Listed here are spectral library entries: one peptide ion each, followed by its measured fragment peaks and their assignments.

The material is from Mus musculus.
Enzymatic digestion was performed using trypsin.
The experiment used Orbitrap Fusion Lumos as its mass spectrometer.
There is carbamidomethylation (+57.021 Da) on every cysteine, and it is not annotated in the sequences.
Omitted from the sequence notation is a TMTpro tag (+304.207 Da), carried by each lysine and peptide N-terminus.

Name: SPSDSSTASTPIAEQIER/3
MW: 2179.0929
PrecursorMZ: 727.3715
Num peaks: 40
110.071 170
171.076 86
175.119 179 y1
183.149 115
230.170 124
242.113 59
282.108 67 PSD-H2O internal
300.119 63 PSD internal
305.214 132 whole tag
323.225 71
329.145 73 AEQ internal
388.289 61
392.246 498 b1
442.273 67
451.319 242
545.304 113 y4
558.320 104 b3-H2O
564.404 123
576.331 186 b3
673.347 118 b4-H2O
691.357 612 b4
745.383 332 y6
760.378 153 b5-H2O
778.389 308 b5
829.401 96
847.410 229 b6-H2O
858.466 137 y7
865.421 108 b6
912.437 62
930.447 88
948.458 124 b7-H2O
955.519 999 y8
1012.538 73
1056.566 89 y9
1107.577 156
1143.598 214 y10
1214.636 84 y11
1233.688 125
1265.523 68
1298.607 196
Posterior probability: 99%

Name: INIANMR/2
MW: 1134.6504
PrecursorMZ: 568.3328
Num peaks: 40
110.071 217
120.080 122
136.075 285
158.092 91 y1-NH3
175.118 358 y1
200.139 58
228.134 70
230.170 202
289.132 68 y2-NH3
299.171 53 NIA internal
305.214 250 whole tag
306.159 52 y2
323.224 131
388.287 91
390.303 82 a1
403.175 74 y3-NH3
418.298 167 b1
451.319 407
461.308 61
491.238 67 y4
491.314 96
522.356 183
532.340 255 b2
560.372 59
562.351 143
645.424 153 b3
664.340 110
690.409 194
716.461 97 b4
718.365 94 y6
830.503 88 b5
906.493 87
958.497 70
961.507 141
963.511 134
975.521 664
978.531 467
979.533 469
980.536 999
1007.528 116
Posterior probability: 99%

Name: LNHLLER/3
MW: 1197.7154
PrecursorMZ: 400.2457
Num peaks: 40
110.071 542 imm H
116.070 46
118.126 67
120.081 94
158.092 54 y1-NH3
175.119 280 y1
199.180 32
206.197 196
206.204 54
207.201 249
208.204 999
215.139 41 LE-CO internal
218.056 31
223.155 33 HL-CO internal
230.170 48
235.082 30
243.133 34 LE internal
251.150 35 HL internal
269.124 51
282.131 199
287.134 59 y2-NH3
300.141 572
304.161 59 y2
305.214 206 whole tag
355.269 110
390.303 130 a1
417.245 275 y3
418.298 319 b1
418.994 33
451.319 97
504.345 69 a2
530.329 266 y4
532.340 361 b2
624.378 88
652.372 65 b3-NH3
667.387 77 y5
669.399 49 b3
729.374 33
763.406 41
781.429 51 y6
Posterior probability: 99%

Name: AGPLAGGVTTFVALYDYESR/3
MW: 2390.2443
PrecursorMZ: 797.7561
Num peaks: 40
120.080 268 imm F
136.075 167 imm Y
159.091 104
175.118 138 y1
185.091 106
230.169 144
262.150 192 y2
305.213 148 whole tag
376.250 99 b1
418.297 107
428.234 87
433.272 268 b2
451.318 321
530.324 124 b3
542.290 137
553.329 104
554.255 325 y4
580.361 75
615.413 101 a4
643.407 542 b4
669.282 98 y5
714.445 464 b5
748.449 174
771.465 384 b6
828.487 999 b7
832.345 247 y6
927.556 273 b8
945.429 209 y7
994.497 85
1016.466 457 y8
1028.600 79 b9
1065.532 98
1093.630 117
1111.639 171 b10-H2O
1115.534 255 y9
1262.603 139 y10
1363.648 75 y11
1438.771 417
1464.696 87 y12
1594.888 184
Posterior probability: 99%